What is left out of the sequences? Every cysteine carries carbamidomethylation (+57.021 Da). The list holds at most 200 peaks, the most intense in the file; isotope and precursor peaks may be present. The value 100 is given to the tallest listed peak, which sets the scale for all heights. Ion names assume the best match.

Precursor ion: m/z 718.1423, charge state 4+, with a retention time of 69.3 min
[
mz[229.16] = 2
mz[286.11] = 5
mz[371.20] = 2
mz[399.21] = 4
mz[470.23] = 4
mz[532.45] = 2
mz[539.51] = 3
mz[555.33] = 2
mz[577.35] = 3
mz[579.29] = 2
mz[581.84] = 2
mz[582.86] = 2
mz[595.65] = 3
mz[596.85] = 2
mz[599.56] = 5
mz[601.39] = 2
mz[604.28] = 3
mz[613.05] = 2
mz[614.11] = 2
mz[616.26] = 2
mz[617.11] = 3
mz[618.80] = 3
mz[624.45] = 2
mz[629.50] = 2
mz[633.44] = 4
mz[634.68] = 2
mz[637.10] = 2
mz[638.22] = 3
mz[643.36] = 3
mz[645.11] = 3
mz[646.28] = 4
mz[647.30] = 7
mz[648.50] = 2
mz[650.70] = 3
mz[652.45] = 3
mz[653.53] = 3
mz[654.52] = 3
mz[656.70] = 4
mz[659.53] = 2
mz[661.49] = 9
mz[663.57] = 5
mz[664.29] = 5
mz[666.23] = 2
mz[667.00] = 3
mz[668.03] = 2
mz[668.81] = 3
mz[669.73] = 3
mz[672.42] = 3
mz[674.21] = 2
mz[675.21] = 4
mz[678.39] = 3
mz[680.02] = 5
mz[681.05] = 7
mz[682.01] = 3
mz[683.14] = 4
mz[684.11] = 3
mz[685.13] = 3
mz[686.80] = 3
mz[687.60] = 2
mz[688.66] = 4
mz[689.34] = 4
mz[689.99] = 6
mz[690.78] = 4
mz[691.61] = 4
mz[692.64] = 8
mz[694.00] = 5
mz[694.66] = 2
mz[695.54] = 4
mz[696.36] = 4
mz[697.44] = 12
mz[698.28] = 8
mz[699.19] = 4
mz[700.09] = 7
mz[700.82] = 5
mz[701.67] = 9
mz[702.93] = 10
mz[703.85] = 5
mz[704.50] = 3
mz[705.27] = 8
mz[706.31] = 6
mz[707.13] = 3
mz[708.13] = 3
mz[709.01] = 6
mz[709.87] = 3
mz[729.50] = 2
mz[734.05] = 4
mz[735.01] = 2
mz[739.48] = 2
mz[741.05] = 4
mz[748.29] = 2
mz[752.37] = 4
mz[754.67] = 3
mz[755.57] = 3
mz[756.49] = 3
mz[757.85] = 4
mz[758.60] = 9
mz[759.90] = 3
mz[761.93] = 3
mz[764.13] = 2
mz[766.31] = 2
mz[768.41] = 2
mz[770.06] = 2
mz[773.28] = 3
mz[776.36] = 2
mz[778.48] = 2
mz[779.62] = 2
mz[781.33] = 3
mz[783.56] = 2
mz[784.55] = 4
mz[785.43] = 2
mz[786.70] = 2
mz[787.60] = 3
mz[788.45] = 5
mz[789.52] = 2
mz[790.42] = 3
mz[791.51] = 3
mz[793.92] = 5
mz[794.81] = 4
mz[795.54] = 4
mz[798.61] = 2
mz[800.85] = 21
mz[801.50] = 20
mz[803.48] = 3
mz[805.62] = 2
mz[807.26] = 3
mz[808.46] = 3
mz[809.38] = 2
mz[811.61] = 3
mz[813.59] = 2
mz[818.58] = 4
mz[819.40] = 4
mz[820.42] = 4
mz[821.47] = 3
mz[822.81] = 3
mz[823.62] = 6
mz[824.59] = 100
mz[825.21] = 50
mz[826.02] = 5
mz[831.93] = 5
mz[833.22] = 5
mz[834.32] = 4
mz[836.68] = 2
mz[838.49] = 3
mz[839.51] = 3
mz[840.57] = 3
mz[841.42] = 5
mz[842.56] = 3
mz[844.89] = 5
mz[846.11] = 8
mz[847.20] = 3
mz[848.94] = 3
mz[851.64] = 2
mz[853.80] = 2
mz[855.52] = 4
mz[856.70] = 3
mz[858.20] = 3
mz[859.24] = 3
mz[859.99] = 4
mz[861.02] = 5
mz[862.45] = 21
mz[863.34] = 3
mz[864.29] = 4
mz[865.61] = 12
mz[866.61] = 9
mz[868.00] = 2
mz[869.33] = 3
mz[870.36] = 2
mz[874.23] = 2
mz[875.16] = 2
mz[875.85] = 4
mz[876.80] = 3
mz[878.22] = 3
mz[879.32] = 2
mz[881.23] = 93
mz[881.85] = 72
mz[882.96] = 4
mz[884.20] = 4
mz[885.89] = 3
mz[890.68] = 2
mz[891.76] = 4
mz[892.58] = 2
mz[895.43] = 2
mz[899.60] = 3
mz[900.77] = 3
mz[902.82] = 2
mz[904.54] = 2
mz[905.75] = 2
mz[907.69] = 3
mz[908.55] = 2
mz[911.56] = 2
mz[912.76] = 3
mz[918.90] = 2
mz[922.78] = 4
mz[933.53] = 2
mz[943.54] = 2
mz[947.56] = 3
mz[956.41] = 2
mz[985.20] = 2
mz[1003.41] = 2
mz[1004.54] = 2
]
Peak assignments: 824.59: y(23) 3+; 881.23: y(25) 3+; 862.45: y(24) 3+; 800.85: b(16) 2+ or y(22) 3+; 661.49: y(18)-H2O 3+ or y(18)-NH3 3+
Candidate sequences:
  DLGLAQDSATSTKTPILLGSLAHQIYR 0.85
  none of these 0.15
PTMs: none | Molecular formula: C126H209N35O41 | Share of listed intensity explained: 23% | Protein match: 3-hydroxyisobutyrate dehydrogenase, mitochondrial (Hibadh, Q99L13) | Residues: 284-310 | Taxon: Mus musculus | Measured neutral mass: 2868.540 Da | Residues the ladder does not order: D1-L2, A5-R27

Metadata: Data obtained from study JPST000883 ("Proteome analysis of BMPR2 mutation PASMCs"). The sample derives from Mus musculus. Enzyme: trypsin. The instrument was Orbitrap Fusion ETD. Fragment m/z values are accurate only to about 0.5.